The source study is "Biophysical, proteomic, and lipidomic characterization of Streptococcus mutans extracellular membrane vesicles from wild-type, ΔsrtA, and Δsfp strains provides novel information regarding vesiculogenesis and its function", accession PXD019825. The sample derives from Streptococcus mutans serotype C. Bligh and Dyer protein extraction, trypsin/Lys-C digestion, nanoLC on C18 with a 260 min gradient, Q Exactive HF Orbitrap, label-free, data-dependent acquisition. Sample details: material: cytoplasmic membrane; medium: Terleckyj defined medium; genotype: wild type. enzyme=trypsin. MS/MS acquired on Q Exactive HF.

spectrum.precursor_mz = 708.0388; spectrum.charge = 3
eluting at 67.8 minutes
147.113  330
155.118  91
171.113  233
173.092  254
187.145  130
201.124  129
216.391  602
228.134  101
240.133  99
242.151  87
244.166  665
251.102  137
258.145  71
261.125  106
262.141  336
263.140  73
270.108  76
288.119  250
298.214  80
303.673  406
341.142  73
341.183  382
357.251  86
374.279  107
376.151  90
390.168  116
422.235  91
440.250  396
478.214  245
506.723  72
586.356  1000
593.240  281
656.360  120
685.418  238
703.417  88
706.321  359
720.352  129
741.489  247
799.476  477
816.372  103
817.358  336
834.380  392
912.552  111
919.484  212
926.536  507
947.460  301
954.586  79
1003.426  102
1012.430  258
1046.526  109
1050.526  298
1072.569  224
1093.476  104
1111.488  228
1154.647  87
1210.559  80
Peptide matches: {"GLSAFKVESMC(cam)LNVPDKVK": "99%"}
Modified residues: carbamidomethylation on C11 | Chemical formula: C93H156N24O28S2 | Calculated mass: 2121.0962 Da | Precursor mass error: -0.8 ppm | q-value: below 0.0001 | From protein: CppA family protein (IGS65_005875, A0AAX1K0A5) | Position in protein: 145-163 | Species: Streptococcus mutans | Observed mass: 2121.095 Da | Stretches of unproven order: G1-L2, A4-V7, E8-S9, P15-D16, K17-V18
Fragment matches: 147.113 is y1 +K | 374.279 is y3 +KV | 586.356 is y5 +PD | 685.418 is y6 +V | 799.476 is y7 +N | 912.552 is y8 +L | 1072.569 is y9 +C(cam) | 171.113 is b2 +GL | 258.145 is b3 +S | 703.417 is b7 | 919.484 is b9 +ES | 1050.526 is b10 +M | 1210.559 is b11 +C(cam) | 357.251 is y3-NH3 | 240.133 is b3-H2O | 341.183 is internal-PDK | 440.250 is internal-VPDK